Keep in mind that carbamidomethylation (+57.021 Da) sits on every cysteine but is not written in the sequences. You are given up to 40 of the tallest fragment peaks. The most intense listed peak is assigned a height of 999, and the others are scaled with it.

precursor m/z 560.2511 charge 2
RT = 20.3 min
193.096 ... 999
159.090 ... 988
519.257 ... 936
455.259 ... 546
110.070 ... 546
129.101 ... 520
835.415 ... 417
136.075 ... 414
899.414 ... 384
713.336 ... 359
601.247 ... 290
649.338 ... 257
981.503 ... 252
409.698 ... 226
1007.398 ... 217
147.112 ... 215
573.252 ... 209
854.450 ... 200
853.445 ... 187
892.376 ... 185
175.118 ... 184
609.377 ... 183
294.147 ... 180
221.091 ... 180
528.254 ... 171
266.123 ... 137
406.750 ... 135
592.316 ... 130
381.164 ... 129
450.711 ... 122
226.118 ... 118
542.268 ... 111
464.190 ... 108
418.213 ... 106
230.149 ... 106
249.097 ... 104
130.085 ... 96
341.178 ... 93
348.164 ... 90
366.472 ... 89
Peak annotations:
147.112 y1
294.147 y2
519.257 y4
713.336 y6
899.414 y7
221.091 b2
464.190 b4
601.247 b5
129.101 y1-H2O
130.085 y1-NH3
230.149 y2-CH4SO
455.259 y4-CH4SO
592.316 y5-CH4SO
649.338 y6-CH4SO
835.415 y7-CH4SO
193.096 a2
573.252 a5
528.254 p-CH4SO 2+
226.118 int. PQ
381.164 int. WGH
110.070 imm H
136.075 imm Y
159.090 imm W
Leading candidate: GYWGHPQM(+15.99)K
P(correct): 99%
PTMs: oxidation on M8 | Elemental formula: C51H70N14O13S | Theoretical neutral mass: 1118.4967 Da | Matched intensity: 76% | Cleavages seen: 6 of 8 | Protein: Nickel-dependent hydrogenase, large subunit (Fjoh_3907, A5FD05) | Location: 170-178 | Specificity: one end was not made by the enzyme

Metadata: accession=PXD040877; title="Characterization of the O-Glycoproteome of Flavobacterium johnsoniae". In terms of species, the sample is from Flavobacterium johnsoniae UW101. The sample: strain: UW101; material: soluble fraction; extract: SDS-PAGE gel bands, trypsin digest. Enzyme used for proteolysis: trypsin. Instrument: Orbitrap Fusion Lumos.